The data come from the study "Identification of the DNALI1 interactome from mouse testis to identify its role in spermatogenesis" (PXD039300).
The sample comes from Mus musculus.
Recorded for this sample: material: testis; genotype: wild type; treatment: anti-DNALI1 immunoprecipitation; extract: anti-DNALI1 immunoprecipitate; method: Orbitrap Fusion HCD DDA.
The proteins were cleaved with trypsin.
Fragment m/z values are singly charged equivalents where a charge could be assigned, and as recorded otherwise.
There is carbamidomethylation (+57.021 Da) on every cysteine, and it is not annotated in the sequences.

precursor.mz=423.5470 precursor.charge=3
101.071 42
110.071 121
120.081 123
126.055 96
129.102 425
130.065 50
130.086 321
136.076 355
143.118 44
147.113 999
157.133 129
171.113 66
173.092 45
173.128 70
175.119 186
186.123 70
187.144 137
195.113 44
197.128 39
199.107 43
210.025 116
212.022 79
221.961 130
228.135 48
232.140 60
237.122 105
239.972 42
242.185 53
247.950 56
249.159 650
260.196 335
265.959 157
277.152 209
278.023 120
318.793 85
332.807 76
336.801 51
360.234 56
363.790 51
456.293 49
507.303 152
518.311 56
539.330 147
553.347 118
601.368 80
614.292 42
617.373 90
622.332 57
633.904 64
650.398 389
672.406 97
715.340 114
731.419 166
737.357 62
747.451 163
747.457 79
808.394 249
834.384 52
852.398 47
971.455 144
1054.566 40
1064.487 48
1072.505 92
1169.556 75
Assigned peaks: {"175.119": "y1 +R", "232.140": "y2 +G", "360.234": "y3 +K", "507.303": "y4 +F", "622.332": "y5 +D", "737.357": "y6 +D", "808.394": "y7 +A", "971.455": "y8 +Y", "1072.505": "y9 +T", "1169.556": "y10 +P", "197.128": "b2 +VP", "120.081": "imm. F", "136.076": "imm. Y"}
Candidate: VPTYADDFKGR - 99%
Molecular formula: C57H85N15O18
Error: -0.4 ppm
Protein's organism: Mus musculus
Precursor neutral mass: 1267.619 Da